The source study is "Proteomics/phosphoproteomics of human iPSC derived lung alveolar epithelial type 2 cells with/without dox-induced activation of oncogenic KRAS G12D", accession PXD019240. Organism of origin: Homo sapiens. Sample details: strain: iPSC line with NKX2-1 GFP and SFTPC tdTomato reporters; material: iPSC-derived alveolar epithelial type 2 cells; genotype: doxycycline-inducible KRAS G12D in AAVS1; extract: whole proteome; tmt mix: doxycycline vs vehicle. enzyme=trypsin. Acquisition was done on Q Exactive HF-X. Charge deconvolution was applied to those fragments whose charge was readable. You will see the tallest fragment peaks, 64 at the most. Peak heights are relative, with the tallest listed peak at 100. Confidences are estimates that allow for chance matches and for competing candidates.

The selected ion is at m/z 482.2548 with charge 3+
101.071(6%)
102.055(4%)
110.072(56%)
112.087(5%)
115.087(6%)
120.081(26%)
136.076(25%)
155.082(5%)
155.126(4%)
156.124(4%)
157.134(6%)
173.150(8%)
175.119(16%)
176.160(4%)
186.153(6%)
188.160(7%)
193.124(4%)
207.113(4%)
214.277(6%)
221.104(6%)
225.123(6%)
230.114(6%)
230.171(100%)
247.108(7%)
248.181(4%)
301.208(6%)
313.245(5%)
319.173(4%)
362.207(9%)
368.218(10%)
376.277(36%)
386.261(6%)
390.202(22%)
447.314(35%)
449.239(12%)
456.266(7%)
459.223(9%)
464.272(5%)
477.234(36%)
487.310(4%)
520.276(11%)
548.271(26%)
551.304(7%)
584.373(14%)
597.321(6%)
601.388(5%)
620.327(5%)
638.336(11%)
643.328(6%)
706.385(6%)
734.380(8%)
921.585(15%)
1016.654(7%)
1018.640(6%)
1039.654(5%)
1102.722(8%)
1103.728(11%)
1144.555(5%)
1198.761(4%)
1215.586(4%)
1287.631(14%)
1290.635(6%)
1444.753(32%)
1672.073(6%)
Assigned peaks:
- 175.119: y1 +R
- 319.173: y3 +GS
- 1144.555: y11
- 301.208: b1 +[TMT6plex]-A
- 464.272: b2 +Y
- 551.304: b3 +S
- 638.336: b4 +S
- 643.328: y7-NH3
- 620.327: b4-H2O
- 1444.753: prec
- 112.087: immonium R-NH3
- 120.081: immonium F
- 136.076: immonium Y
- 230.171: intact tag
Proposed peptide: [TMT6plex]-AYSSFGGGR[Methyl]GSR (likely, 70%)
Observed mass: 1443.743 Da